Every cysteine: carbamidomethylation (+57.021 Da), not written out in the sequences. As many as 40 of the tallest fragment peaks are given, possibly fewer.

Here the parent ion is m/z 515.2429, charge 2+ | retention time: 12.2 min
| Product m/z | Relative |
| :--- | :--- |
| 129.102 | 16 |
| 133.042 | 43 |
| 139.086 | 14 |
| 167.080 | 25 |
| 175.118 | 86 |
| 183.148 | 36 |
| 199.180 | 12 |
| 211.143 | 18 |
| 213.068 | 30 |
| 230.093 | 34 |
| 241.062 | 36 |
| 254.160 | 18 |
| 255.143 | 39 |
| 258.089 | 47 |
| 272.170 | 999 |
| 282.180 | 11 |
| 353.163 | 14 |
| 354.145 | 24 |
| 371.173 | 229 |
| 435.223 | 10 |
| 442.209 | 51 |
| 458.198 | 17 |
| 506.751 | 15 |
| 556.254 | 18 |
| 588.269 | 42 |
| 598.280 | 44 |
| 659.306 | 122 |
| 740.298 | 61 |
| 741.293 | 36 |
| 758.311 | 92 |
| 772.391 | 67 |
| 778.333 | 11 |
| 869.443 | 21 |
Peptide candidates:
1) CPIANSDPR (near certain)
Mods: only the fixed ones; Formula: C41H68N14O15S; Monoisotopic mass: 1028.4709 Da; Mass error: +0.3 ppm; Intensity explained: 90%
Peak identities: a1 = 133.042, y1 = 175.118, int. PI-28 = 183.148, int. PI = 211.143, a2 = 230.093, y2-18 = 254.160, y2-17 = 255.143, b2 = 258.089, y2 = 272.170, int. PIA = 282.180, b3-18 = 353.163, b3 = 371.173, y8(2+) = 435.223, b4 = 442.209, b5 = 556.254, y5 = 588.269, int. PIANSD = 598.280, y6 = 659.306, b7-18 = 740.298, b7 = 758.311, y7 = 772.391, y8 = 869.443

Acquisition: The sample was taken from Caenorhabditis elegans. Sample details: material: embryos; treatment: heat stress (26 °C); extract: GFP-Trap immunoprecipitation. Proteins were digested with trypsin. Precursors were fragmented using HCD; instrument: Orbitrap Exploris 480.